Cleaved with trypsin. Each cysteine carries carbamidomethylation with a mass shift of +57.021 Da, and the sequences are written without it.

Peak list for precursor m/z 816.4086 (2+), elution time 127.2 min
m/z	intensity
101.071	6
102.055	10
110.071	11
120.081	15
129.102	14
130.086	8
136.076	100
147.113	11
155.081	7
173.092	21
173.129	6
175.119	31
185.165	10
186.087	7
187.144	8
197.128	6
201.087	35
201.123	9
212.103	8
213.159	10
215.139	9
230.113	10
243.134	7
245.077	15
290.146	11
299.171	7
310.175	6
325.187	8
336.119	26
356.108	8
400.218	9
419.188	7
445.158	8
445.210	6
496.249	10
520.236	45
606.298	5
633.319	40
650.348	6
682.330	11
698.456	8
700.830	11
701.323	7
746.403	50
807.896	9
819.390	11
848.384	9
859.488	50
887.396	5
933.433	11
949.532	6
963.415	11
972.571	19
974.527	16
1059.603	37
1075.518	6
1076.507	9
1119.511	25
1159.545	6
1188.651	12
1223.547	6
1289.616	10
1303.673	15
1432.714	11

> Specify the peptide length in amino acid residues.
13 residues long.

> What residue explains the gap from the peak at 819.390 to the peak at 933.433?
The two peaks differ by 114.043; this matches asparagine (N), residue mass 114.043.

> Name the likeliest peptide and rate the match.
LTQGIWNHWSFSR
Confidence: 0.99

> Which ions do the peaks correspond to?
175.119	y1
1119.511	y8
120.081	imm. F
819.390	y6
700.830	y11-NH3(2+)
682.330	y5
933.433	y7
110.071	imm. H
1289.616	y10
496.249	y4
400.218	b4
807.896	parent-NH3(2+)
215.139	b2
187.144	a2
325.187	b3-H2O
299.171	int QGI
197.128	b2-H2O
101.071	imm. Q

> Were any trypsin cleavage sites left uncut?
No missed sites.

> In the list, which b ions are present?
b2 and b4.

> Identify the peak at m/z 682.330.
The ion at m/z 682.330 is y5, corresponding to the last 5 residues (WSFSR), charge 1+.